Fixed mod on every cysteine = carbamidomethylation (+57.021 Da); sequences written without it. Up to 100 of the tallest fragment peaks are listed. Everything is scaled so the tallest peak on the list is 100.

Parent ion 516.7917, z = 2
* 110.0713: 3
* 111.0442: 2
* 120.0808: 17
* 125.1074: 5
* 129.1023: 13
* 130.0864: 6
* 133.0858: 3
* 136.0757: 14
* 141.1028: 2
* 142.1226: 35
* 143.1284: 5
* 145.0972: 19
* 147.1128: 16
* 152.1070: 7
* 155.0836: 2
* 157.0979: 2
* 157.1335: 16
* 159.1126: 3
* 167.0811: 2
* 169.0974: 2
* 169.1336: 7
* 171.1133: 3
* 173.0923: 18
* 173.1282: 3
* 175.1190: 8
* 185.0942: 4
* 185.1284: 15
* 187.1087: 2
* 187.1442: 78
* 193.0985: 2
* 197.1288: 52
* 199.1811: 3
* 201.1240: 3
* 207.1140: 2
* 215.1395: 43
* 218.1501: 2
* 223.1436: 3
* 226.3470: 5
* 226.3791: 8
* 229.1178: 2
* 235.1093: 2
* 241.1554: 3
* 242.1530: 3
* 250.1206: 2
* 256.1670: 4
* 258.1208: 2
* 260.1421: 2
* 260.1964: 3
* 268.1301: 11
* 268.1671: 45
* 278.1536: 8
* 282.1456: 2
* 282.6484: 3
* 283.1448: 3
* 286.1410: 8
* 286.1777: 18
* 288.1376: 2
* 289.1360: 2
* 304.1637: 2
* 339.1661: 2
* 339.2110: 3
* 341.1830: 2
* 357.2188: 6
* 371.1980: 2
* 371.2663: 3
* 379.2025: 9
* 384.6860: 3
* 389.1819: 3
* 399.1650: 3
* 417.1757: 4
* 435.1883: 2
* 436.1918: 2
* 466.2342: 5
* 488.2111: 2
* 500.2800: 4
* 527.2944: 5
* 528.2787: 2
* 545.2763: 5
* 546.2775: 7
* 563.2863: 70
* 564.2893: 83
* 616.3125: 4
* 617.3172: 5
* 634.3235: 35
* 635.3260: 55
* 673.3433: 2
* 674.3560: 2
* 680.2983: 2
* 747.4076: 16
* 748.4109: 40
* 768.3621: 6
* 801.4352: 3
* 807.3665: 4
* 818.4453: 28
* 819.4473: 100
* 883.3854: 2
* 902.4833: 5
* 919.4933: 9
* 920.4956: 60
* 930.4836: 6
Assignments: 147.1128: y1 | 278.1536: y2 | 379.2025: y3 | 466.2342: y4 | 563.2863: y5 | 282.1456: y5²⁺ | 634.3235: y6 | 747.4076: y7 | 818.4453: y8 | 919.4933: y9 | 215.1395: b2 | 286.1777: b3 | 129.1023: y1-H2O | 130.0864: y1-NH3 | 260.1421: y2-H2O | 545.2763: y5-H2O | 616.3125: y6-H2O | 197.1288: b2-H2O | 268.1671: b3-H2O | 187.1442: a2 | 256.1670: internal ALA | 268.1301: internal PST-H2O | 286.1410: internal PST
Proposed peptide: ITALAPSTMK
Est. probability: 99%
Formula: C45H81N11O14S; Theoretical neutral mass: 1031.5685 Da; Error: +0.3 ppm; Explained intensity: 42%; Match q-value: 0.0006; Termini: one end was not made by the enzyme; Order not shown by the fragments: none

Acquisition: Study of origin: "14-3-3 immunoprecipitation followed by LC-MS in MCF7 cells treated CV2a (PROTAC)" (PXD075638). Taxon: Homo sapiens. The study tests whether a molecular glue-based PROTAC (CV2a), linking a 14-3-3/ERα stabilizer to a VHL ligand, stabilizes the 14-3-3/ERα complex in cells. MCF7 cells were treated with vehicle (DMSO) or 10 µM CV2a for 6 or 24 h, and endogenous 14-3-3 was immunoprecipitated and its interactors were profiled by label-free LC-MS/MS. Sample conditions: strain: MCF7; material: cells; extract: pan-14-3-3 immunoprecipitation. Digestion protease: trypsin. Mass spectrometer: Orbitrap Exploris 480. Fragmentation method: HCD.